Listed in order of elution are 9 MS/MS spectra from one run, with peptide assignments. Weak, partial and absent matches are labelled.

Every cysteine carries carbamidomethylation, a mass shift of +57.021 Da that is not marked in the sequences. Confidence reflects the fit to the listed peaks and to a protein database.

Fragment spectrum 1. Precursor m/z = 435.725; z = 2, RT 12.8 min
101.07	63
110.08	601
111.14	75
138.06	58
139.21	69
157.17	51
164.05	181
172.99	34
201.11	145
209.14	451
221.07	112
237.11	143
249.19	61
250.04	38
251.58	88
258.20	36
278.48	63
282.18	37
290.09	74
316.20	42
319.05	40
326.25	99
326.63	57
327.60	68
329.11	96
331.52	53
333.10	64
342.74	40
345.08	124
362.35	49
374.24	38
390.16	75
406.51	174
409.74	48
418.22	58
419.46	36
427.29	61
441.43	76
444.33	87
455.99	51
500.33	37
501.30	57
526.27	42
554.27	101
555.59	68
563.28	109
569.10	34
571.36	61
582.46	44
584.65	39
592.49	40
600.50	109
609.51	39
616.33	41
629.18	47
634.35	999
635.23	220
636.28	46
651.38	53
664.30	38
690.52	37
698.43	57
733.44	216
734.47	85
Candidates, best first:
  HVAETTGR (prob. 65%)
Peak identities: 157.17 y1-H2O; 209.14 a2; 237.11 b2; 290.09 b3-H2O; 316.20 y3-NH3; 333.10 y3; 563.28 y5; 616.33 y6-H2O; 634.35 y6; 635.23 y6 13C; 733.44 y7; 734.47 y7 13C

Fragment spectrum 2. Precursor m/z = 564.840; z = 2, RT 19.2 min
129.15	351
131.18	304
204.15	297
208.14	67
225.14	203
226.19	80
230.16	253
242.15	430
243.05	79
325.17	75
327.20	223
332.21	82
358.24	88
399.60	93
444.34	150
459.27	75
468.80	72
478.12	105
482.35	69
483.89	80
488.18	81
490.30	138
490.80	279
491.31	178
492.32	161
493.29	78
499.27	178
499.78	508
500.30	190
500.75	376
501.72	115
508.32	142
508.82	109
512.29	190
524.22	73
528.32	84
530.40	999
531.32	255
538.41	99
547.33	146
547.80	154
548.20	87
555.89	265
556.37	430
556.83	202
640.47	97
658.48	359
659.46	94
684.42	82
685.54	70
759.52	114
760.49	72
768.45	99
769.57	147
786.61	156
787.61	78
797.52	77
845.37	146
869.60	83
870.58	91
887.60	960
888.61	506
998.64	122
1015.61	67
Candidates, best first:
  IQTQKPTKGK (prob. 99%)
Molecular formula: C49H89N15O15
Calculated monoisotopic mass: 1127.6663 Da
Protein's organism: Chlamydomonas reinhardtii
Peak identities: 129.15 y1-H2O; 204.15 y2; 225.14 b2-NH3; 242.15 b2; 325.17 b3-H2O; 332.21 y3; 444.34 y8++; 508.32 y9++; 530.40 y5; 531.32 y5 13C; 555.89 parent-H2O++; 640.47 y6-H2O; 658.48 y6; 659.46 y6 13C; 786.61 y7; 787.61 y7 13C; 797.52 b7; 869.60 y8-H2O; 870.58 y8-NH3; 887.60 y8; 888.61 y8 13C; 998.64 y9-NH3; 1015.61 y9

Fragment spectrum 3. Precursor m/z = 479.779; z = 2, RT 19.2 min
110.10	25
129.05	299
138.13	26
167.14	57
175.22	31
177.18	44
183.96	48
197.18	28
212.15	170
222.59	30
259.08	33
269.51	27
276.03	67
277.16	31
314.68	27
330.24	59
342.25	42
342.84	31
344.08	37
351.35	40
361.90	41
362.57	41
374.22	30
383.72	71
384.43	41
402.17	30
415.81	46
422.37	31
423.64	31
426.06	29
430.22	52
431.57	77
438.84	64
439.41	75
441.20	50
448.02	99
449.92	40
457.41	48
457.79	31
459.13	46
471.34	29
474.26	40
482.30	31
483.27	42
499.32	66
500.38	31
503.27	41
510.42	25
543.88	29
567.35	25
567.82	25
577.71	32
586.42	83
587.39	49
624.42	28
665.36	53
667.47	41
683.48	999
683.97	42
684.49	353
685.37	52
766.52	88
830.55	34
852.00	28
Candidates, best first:
  KM[Oxidation]PSPVKR (prob. 95%)
Molecular formula: C41H75N13O11S
Calculated monoisotopic mass: 957.5430 Da
Protein's organism: Chlamydomonas reinhardtii
Peak identities: 175.22 y1; 259.08 b2-NH3; 276.03 b2; 402.17 y3; 482.30 y4-NH3; 499.32 y4; 586.42 y5; 665.36 y6-H2O; 683.48 y6; 766.52 b7-H2O; 830.55 y7

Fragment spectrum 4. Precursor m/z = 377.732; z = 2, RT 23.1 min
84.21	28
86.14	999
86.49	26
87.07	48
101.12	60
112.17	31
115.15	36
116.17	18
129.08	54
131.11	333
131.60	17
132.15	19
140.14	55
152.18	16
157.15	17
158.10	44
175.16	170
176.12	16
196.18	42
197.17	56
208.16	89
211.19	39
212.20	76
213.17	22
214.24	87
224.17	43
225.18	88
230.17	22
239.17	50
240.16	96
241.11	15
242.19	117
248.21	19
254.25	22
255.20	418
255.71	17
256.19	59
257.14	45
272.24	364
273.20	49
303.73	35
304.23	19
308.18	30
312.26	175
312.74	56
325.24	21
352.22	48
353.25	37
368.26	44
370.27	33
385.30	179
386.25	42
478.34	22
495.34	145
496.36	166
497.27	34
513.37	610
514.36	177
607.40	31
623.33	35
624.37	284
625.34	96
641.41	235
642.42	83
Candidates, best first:
  GALAGLPR (prob. 40%)
  GAIAGLPR (prob. 40%)
  AGLQPLR (prob. 5%)
Peak identities for the leading candidate: 86.14 L/I immonium; 101.12 a2; 129.08 b2; 157.15 y1-H2O; 158.10 y1-NH3; 175.16 y1; 214.24 a3; 224.17 b3-H2O; 225.18 b3-NH3; 242.19 b3; 254.25 y2-H2O; 255.20 y2-NH3; 272.24 y2; 352.22 b5-H2O; 368.26 y3-NH3; 370.27 b5; 385.30 y3; 386.25 y3 13C; 495.34 y5-H2O; 496.36 y5-NH3; 497.27 y5-NH3 13C; 513.37 y5; 514.36 y5 13C

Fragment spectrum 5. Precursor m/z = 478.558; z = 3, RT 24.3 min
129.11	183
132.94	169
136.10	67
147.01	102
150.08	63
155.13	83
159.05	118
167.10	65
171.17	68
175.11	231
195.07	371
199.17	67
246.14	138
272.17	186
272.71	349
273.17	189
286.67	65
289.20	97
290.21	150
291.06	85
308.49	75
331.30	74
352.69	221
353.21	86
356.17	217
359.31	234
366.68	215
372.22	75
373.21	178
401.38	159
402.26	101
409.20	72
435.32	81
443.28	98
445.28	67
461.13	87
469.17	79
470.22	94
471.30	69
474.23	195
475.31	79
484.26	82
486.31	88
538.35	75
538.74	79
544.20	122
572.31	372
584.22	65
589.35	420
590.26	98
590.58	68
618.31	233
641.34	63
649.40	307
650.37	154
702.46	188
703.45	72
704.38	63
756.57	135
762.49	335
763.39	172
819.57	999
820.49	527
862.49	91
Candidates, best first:
  DRYHCLDDALR (prob. 98%)
Molecular formula: C59H92N20O20S
Calculated monoisotopic mass: 1432.6517 Da
Protein's organism: Chlamydomonas reinhardtii
Peak identities: 136.10 Y immonium; 175.11 y1; 272.17 b2; 359.31 y3; 366.68 b5++; 435.32 b3; 474.23 y4; 475.31 y4 13C; 538.35 b8++; 572.31 b4; 589.35 y5; 590.26 y5 13C; 702.46 y6; 703.45 y6 13C; 862.49 y7

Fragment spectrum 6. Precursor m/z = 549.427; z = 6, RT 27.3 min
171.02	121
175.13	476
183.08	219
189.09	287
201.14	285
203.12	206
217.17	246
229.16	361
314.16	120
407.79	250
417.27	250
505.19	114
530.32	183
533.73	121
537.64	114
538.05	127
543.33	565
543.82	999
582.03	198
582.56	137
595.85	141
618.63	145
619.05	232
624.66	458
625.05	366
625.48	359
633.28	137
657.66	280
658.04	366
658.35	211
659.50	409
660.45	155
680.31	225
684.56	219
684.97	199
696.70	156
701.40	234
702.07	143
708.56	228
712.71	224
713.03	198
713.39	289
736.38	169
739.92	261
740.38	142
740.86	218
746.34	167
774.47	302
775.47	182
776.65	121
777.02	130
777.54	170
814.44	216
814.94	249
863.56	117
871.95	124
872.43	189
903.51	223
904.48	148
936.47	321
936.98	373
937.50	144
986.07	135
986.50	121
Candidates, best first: not identified

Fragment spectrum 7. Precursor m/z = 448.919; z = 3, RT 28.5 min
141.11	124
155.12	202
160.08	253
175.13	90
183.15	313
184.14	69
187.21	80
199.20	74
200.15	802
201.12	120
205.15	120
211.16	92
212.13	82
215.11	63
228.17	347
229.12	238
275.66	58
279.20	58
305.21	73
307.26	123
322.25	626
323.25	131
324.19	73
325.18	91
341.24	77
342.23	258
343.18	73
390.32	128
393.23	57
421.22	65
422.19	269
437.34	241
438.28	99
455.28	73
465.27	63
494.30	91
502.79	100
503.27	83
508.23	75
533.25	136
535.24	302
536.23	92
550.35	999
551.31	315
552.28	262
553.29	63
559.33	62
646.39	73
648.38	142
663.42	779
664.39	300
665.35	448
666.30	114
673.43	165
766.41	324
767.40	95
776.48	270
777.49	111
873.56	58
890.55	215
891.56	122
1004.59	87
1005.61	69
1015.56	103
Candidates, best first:
  NLLNNLICSRK (prob. 99%)
Molecular formula: C56H101N19O17S
Calculated monoisotopic mass: 1343.7344 Da
Protein's organism: Chlamydomonas reinhardtii
Peak identities: 200.15 a2; 211.16 b2-NH3; 228.17 b2; 275.66 y4++; 341.24 b3; 390.32 y3; 455.28 b4; 502.79 y8++; 533.25 y4-NH3; 550.35 y4; 551.31 y4 13C; 559.33 y9++; 646.39 y5-NH3; 663.42 y5; 664.39 y5 13C; 776.48 y6; 777.49 y6 13C; 873.56 y7-NH3; 890.55 y7; 891.56 y7 13C; 1004.59 y8; 1005.61 y8 13C

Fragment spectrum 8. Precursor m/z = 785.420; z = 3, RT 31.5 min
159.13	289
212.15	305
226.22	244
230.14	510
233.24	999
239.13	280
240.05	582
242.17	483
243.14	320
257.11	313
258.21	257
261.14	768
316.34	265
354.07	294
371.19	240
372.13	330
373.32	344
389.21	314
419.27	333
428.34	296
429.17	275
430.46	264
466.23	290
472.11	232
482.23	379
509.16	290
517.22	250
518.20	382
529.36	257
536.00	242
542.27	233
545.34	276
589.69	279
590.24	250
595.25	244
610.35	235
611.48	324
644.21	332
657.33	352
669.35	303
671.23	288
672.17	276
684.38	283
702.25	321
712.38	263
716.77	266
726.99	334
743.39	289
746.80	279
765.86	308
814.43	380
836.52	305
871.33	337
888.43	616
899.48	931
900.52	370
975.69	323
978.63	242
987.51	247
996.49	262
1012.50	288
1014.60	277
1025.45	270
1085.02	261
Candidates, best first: no reliable match

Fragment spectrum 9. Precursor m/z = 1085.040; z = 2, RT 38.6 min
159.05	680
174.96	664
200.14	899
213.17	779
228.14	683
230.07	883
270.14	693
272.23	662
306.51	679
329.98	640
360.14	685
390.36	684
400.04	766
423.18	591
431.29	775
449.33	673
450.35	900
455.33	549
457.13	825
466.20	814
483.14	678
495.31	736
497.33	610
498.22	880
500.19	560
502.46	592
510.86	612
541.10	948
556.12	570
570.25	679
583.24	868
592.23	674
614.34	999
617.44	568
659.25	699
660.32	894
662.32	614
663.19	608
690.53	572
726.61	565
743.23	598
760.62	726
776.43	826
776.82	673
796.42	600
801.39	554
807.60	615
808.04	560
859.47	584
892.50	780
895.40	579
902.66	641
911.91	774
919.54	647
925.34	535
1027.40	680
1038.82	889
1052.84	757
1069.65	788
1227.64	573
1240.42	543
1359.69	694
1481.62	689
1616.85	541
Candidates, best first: unidentified

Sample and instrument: The sample comes from Chlamydomonas reinhardtii. Proteins were digested with trypsin. Spectra were acquired on Orbitrap Fusion Lumos. Low-resolution MS/MS; allow 0.5 m/z on fragment masses.